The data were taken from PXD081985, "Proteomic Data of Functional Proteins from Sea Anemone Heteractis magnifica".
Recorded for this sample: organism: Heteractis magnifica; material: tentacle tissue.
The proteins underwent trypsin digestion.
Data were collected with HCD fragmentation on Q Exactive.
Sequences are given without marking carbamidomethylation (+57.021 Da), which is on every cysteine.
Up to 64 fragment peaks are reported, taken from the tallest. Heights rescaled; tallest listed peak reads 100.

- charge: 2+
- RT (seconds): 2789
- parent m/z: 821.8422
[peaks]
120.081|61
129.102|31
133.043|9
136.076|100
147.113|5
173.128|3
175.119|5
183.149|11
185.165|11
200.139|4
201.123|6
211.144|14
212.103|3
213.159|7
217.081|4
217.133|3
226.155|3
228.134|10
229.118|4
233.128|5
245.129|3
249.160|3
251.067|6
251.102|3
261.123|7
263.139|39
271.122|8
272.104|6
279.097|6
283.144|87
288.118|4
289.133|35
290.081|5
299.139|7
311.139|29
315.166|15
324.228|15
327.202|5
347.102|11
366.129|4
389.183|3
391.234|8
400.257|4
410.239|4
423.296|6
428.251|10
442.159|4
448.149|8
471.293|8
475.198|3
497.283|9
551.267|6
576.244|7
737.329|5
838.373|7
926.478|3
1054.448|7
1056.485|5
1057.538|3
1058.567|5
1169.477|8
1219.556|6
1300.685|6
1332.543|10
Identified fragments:
m/z 263.139: y2 +PF
m/z 391.234: y3 +K
m/z 551.267: y4 +C
m/z 737.329: y6 +GE
m/z 838.373: y7 +T
m/z 1054.448: y9 +SE
m/z 1169.477: y10 +D
m/z 1332.543: y11 +Y
m/z 311.139: b2 +FY
m/z 245.129: y2-H2O
m/z 283.144: a2
m/z 217.081: SE internal
m/z 226.155: KP internal
m/z 251.102: YD-CO internal
m/z 279.097: YD internal
m/z 288.118: ETG internal
m/z 289.133: CK internal
m/z 290.081: EC internal
m/z 347.102: GEC internal
m/z 366.129: YDS internal
m/z 442.159: YYD internal
m/z 448.149: TGEC internal
m/z 475.198: GECK internal
m/z 120.081: imm(F)
m/z 133.043: imm(C(cam))
m/z 136.076: imm(Y)
Matches:
- FYYDSETGECKPF, secure
Modified residues: only the fixed ones; Monoisotopic mass: 1641.6657 Da; Precursor mass error: +2.5 ppm; Matched intensity: 63%; Bonds covered: 8 of 12; Neutral mass: 1641.670 Da; Cleavage: one end was not made by the enzyme; Stretches of unproven order: F1-Y2, S5-E6, G8-E9, P12-F13